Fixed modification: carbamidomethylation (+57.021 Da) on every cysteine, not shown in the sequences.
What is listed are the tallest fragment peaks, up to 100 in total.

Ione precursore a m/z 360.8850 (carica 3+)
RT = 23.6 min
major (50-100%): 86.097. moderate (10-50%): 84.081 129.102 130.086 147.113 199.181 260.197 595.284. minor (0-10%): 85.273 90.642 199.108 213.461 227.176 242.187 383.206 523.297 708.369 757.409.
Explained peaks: 147.11 = y1, 260.20 = y2, 757.41 = y6, 227.18 = b2, 129.10 = y1-H2O, 130.09 = y1-NH3, 242.19 = y2-H2O, 199.18 = a2, 383.21 = PER internal, 595.28 = PERPD internal, 708.37 = PERPDL internal, 84.08 = immonium K-NH3, 86.10 = immonium L/I
First choice: ILPERPDLK
Est. probability: 99%
Modifications: none
Mass error: -0.7 ppm
Explained intensity: 97%
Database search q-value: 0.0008
Observed mass: 1079.633 Da
Residues whose order the peaks leave open: E4-D7

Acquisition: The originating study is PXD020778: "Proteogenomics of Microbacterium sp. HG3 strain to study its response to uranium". This sample is of Microbacterium sp. origin. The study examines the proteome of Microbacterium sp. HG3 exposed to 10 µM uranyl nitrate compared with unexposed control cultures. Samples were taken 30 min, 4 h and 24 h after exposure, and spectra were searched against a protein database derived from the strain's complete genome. Experimental condition: strain: HG3. Digestion was done with trypsin. Instrument used: Q Exactive HF.